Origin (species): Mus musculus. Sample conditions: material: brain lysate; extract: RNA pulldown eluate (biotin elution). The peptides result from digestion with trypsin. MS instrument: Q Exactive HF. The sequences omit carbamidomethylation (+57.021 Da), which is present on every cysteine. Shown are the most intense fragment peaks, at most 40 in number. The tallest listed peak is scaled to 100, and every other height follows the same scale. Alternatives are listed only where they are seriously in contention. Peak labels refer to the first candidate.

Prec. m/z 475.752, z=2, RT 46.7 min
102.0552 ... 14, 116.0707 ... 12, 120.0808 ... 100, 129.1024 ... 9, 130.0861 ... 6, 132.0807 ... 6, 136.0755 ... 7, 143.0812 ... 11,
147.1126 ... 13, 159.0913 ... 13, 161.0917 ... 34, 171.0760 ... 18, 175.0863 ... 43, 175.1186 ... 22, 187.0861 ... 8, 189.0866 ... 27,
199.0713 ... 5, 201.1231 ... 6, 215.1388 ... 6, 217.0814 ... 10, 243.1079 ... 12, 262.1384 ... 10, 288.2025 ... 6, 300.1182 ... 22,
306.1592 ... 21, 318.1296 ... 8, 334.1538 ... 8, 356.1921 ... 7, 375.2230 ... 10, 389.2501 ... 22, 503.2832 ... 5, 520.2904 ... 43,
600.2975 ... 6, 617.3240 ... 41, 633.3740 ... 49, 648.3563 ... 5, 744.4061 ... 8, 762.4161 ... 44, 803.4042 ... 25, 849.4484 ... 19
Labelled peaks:
* 175.1186 = y1
* 288.2025 = y2
* 389.2501 = y3
* 520.2904 = y4
* 633.3740 = y5
* 762.4161 = y6
* 849.4484 = y7
* 189.0866 = b2
* 318.1296 = b3
* 744.4061 = y6-H2O
* 171.0760 = b2-H2O
* 300.1182 = b3-H2O
* 161.0917 = a2
* 199.0713 = int SE-H2O
* 215.1388 = int TL
* 217.0814 = int SE
* 102.0552 = E immonium
Proposed peptide: TSELMTLR
Assignment confidence: very high, 99%
Chemical formula: C39H71N11O14S
Calculated mass: 949.4903 Da
Backbone bonds with an ion: 7 of 7
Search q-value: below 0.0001
Protein match: Signal-induced proliferation-associated 1-like protein 1 (Sipa1l1, Q8C0T5)
Location: 541-548
Residues the ladder does not order: none
Probable second peptide in the scan: FWNQLDK, charge 2, m/z 475.74; its peaks: y1 147.1126, y2 262.1384, b2 334.1538, y3 375.2230, y4 503.2832, y5 617.3240, y6 803.4042